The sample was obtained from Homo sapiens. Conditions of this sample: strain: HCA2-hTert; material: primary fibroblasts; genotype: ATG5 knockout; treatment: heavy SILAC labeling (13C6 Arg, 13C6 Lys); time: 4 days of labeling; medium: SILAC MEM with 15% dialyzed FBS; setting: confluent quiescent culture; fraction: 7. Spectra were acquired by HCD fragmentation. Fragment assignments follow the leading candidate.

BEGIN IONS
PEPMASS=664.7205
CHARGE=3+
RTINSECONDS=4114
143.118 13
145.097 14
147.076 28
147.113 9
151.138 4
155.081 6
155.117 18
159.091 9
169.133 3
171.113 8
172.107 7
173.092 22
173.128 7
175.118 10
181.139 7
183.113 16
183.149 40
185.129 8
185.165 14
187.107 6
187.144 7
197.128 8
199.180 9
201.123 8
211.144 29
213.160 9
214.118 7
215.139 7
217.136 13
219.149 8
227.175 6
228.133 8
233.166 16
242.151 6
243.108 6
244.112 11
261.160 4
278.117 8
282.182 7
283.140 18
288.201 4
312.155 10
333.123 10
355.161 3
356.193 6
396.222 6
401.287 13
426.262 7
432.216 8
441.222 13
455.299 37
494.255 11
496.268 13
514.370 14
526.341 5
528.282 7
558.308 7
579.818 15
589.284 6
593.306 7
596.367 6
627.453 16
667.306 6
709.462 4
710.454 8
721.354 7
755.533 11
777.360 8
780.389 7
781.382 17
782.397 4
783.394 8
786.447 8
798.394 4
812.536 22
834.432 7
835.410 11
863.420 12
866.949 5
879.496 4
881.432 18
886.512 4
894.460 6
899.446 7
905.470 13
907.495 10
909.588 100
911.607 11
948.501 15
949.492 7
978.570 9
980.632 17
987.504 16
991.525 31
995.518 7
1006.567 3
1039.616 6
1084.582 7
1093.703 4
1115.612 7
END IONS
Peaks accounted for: 175.118 y1 +R, 288.201 y2 +I, 401.287 y3 +L, 514.370 y4 +I, 627.453 y5 +L, 812.536 y7 +GQ, 909.588 y8 +P, 455.299 y8^2+, 980.632 y9 +A, 1093.703 y10 +L, 173.092 b2 +TA, 798.394 b8, 899.446 b9 +T, 155.081 b2-18, 667.306 b7-18, 780.389 b8-18, 781.382 b8-17, 881.432 b9-18, 145.097 a2, 282.182 internal LAP, 283.140 internal PGQ, 355.161 internal PEQ, 396.222 internal PGQL
Proposed sequence: TATGPEQLTLAPGQLILIR
Assignment confidence: 99%
Modifications: none
Formula: C89H154N24O27
Theoretical neutral mass: 1991.1415 Da
Mass error: -0.9 ppm
Precursor neutral mass: 1991.140 Da
Residues the ladder does not order: T1-A2, T3-L8, G13-Q14